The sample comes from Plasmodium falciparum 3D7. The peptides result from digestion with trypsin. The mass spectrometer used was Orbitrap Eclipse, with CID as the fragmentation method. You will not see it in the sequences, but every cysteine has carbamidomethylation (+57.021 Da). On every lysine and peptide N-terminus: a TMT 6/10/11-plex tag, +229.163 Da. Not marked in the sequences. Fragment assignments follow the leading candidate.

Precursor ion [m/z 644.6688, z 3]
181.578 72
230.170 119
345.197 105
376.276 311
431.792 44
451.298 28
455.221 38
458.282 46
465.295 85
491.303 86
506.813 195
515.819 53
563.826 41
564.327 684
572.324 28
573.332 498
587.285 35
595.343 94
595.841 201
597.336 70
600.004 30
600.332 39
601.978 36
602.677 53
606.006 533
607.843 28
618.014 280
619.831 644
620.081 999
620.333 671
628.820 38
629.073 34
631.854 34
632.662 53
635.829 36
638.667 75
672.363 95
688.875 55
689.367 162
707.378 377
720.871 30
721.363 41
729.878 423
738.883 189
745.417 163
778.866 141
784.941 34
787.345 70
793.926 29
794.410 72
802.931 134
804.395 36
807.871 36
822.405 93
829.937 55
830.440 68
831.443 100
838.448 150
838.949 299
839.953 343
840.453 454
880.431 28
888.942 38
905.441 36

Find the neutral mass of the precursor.
Computed: 1930.985 Da. Method: (m/z − 1.00728) × 3.

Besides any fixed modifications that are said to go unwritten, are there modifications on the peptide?
Yes, report phosphorylation on T5.

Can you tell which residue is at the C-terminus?
The residue is lysine (K).

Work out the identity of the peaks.
cleaved tag = 230.17, b1 = 345.20, y1 = 376.28, b2 = 458.28, b4++ = 465.30, y2 = 491.30, b5-H3PO4++ = 506.81, b6-H3PO4++ = 564.33, b3 = 572.32, b7-H3PO4++ = 607.84, y7-H3PO4++ = 631.85, parent-H2O+++ = 638.67, b8-H3PO4++ = 672.36, y8-H3PO4++ = 688.88, y4-H2O = 689.37, y4 = 707.38, b9-H3PO4++ = 729.88, y9-H3PO4++ = 745.42, b9++ = 778.87, y9++ = 794.41, y5-H2O = 804.40, y5 = 822.41, y6-H3PO4 = 905.44

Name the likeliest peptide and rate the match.
  DINKT[Phospho]DSEDK [95%]
  DINKTDS[Phospho]EDK [5%]
These differ only in where the modification sits.